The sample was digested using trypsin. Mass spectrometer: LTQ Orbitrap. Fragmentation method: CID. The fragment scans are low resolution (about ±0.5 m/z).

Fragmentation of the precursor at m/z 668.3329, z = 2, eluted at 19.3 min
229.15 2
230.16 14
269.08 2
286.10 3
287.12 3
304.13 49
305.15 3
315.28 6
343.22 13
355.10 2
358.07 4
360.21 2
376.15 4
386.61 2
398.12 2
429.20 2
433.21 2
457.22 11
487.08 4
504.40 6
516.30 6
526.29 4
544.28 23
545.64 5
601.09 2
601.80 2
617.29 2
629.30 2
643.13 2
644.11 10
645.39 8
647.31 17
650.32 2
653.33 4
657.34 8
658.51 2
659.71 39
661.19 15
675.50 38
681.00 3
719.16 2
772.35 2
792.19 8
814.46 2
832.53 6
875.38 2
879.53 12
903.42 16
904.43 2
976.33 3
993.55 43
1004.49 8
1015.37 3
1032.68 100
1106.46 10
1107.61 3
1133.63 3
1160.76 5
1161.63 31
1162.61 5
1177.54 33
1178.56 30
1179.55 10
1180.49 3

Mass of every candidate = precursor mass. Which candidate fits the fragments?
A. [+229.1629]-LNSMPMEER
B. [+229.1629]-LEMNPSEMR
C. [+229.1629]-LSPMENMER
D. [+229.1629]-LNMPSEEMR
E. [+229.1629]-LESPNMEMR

[+229.1629]-LNSMPMEER, listed as A.

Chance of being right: 0.99
Interpreted peaks:
m/z 286.10: y(2)-H2O
m/z 287.12: y(2)-NH3
m/z 304.13: y(2)
m/z 315.28: a(1)
m/z 343.22: b(1)
m/z 429.20: a(2)
m/z 433.21: y(3)
m/z 457.22: b(2)
m/z 516.30: a(3)
m/z 526.29: b(3)-H2O
m/z 544.28: b(3)
m/z 643.13: y(5)-H2O
m/z 644.11: y(5)-NH3
m/z 647.31: a(4)
m/z 657.34: b(4)-H2O
m/z 658.51: b(4)-H2O isotope
m/z 659.71: parent-H2O^2+
m/z 661.19: y(5)
m/z 675.50: b(4)
m/z 772.35: b(5)
m/z 792.19: y(6)
m/z 879.53: y(7)
m/z 903.42: b(6)
m/z 904.43: b(6) isotope
m/z 976.33: y(8)-NH3
m/z 993.55: y(8)
m/z 1004.49: a(7)
m/z 1015.37: b(7)-NH3
m/z 1032.68: b(7)
m/z 1161.63: b(8)
m/z 1162.61: b(8) isotope